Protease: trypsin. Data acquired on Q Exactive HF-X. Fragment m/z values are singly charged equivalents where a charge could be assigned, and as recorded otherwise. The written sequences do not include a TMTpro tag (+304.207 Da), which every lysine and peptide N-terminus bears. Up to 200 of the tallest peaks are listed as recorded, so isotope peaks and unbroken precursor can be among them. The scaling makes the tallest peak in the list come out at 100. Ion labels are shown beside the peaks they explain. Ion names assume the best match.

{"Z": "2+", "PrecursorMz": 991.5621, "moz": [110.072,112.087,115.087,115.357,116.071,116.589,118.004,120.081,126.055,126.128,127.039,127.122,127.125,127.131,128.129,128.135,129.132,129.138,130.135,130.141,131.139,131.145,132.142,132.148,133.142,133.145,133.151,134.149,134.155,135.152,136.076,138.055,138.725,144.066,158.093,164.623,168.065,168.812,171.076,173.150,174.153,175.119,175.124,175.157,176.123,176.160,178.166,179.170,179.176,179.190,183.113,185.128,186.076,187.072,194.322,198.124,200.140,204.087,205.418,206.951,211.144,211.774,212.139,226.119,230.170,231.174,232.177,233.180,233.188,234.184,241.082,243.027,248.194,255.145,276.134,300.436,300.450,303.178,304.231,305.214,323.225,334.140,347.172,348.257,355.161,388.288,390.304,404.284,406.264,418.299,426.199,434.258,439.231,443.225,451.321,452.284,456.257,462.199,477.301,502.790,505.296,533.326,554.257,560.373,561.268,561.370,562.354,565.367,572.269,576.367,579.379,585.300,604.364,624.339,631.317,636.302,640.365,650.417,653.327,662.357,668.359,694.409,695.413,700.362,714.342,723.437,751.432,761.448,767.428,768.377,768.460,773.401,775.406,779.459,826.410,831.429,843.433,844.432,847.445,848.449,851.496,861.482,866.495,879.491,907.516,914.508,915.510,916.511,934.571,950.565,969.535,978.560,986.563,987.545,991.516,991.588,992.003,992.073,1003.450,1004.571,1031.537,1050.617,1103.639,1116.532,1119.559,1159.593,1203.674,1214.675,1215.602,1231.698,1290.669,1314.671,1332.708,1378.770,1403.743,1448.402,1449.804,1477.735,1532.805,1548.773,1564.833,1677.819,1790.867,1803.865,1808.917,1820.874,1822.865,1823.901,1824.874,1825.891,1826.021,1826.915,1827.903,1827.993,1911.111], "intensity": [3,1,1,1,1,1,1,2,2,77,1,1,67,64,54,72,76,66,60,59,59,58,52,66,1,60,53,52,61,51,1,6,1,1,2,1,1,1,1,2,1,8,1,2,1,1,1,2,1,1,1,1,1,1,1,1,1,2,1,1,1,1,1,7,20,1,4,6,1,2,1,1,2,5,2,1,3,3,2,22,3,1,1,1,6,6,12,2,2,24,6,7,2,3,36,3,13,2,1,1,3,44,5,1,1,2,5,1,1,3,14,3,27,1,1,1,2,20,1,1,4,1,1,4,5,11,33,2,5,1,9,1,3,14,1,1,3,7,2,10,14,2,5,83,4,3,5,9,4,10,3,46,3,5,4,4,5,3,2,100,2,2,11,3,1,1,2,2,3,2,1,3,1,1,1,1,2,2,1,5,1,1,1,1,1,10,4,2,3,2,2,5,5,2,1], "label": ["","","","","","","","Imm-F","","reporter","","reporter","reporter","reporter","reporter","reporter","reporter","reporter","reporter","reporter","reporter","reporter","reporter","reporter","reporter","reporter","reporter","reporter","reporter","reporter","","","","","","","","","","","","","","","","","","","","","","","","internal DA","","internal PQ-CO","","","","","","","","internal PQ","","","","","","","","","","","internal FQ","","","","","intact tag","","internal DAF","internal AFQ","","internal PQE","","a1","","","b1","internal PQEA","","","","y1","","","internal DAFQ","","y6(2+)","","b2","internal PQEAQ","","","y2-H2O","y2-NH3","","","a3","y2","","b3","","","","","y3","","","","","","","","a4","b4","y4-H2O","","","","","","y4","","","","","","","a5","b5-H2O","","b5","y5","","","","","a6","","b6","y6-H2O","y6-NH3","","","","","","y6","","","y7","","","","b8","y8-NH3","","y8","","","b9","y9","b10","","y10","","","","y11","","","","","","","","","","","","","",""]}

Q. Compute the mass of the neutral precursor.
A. Neutral mass: 1981.110 Da; formula: (m/z − 1.00728) × 2.

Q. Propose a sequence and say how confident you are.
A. {"IDAFQVPQEAQK": "99%"}